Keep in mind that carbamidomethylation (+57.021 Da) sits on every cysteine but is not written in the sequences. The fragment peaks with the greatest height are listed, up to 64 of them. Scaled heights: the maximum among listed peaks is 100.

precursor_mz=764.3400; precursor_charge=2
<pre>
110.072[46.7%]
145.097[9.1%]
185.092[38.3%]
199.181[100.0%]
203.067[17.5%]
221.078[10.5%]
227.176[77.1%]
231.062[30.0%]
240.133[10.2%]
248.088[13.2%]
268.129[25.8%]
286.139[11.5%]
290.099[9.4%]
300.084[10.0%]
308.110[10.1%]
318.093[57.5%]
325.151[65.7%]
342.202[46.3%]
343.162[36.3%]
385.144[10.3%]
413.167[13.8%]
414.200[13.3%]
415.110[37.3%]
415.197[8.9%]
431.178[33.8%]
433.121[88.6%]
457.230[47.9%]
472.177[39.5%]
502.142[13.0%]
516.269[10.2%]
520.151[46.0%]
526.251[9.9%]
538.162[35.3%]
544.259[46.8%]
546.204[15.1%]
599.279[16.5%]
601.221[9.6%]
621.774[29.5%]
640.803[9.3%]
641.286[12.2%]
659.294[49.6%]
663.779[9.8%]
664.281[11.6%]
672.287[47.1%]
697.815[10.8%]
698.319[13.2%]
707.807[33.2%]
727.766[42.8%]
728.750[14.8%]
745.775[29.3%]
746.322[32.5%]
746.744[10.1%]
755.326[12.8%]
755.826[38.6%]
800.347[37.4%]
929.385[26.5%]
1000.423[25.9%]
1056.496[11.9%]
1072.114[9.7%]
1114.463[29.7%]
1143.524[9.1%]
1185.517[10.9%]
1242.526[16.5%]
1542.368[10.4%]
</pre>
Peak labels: 110.072 Imm-H | 185.092 b2 | 231.062 y2-NH3 | 248.088 y2 | 268.129 b3-H2O | 286.139 b3 | 325.151 b4-H2O | 343.162 b4 | 385.144 y3 | 414.200 b5 | 472.177 y4 | 599.279 b7 | 601.221 y5 | 621.774 y12 2+ | 640.803 b13 2+ | 663.779 y13-NH3 2+ | 664.281 y13-NH3 2+ M+1 | 672.287 y13 2+ | 697.815 b14 2+ | 698.319 b14 2+ M+1 | 707.807 y14 2+ | 755.326 precursor-H2O 2+ | 755.826 precursor-NH3 2+ | 800.347 y7 | 929.385 y8 | 1000.423 y9 | 1056.496 b11 | 1114.463 y10 | 1143.524 b12 | 1185.517 y11 | 1242.526 y12
Assignment: [+42.0106]-AATGANAEKAESHND
Confidence: high, 99%
Molecular formula: C60H94N20O27
Error: +3.7 ppm
Intensity explained: 43%
Bond coverage: 13 of 14
Precursor neutral mass: 1526.665 Da
Order not fixed by the main ion series: K9-A10

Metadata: Derived from Homo sapiens. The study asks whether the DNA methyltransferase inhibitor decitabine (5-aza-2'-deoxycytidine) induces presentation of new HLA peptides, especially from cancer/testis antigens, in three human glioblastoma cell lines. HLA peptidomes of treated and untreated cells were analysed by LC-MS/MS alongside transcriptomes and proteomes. Sample conditions: material: glioblastoma cell line cells. Fragmentation method: HCD.